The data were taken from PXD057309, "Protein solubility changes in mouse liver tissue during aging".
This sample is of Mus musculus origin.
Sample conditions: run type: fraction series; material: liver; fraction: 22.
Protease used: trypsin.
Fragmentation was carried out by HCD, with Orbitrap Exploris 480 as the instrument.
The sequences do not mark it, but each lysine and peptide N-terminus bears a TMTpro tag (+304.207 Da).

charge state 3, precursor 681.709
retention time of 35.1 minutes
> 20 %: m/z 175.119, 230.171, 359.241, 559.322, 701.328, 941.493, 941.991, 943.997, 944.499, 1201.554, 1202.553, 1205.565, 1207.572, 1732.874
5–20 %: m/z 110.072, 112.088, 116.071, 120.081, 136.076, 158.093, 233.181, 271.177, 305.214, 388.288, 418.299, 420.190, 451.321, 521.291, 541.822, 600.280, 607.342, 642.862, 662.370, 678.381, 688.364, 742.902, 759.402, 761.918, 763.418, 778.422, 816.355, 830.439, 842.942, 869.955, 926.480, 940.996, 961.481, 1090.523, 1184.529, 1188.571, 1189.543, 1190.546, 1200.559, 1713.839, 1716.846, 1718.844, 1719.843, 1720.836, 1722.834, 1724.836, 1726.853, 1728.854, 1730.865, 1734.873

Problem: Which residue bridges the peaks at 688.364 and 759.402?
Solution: That is a gap of 71.038, so it matches alanine (A) (residue mass 71.037).

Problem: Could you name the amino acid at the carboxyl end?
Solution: Arginine (R)

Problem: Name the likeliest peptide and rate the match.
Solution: SEKEMAAEAEALR (0.99)

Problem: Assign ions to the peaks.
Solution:
mz,ion
112.088,R-NH3 immonium
158.093,y1-NH3
175.119,y1
271.177,y2-NH3
305.214,tag ion
359.241,y3
521.291,b2
541.822,b4 2+
559.322,y5
607.342,b5 2+
642.862,b6 2+
678.381,b7 2+
688.364,y6
742.902,b8 2+
759.402,y7
761.918,y11 2+
778.422,b9 2+
830.439,y8
842.942,b10 2+
869.955,b11-NH3 2+
961.481,y9
1090.523,y10
Probably mixed in: LEDTYFDR (2+), giving y4 600.280, b3 662.370, y5 701.328, b4 763.418, y6 816.355, b5 926.480, b7 1188.571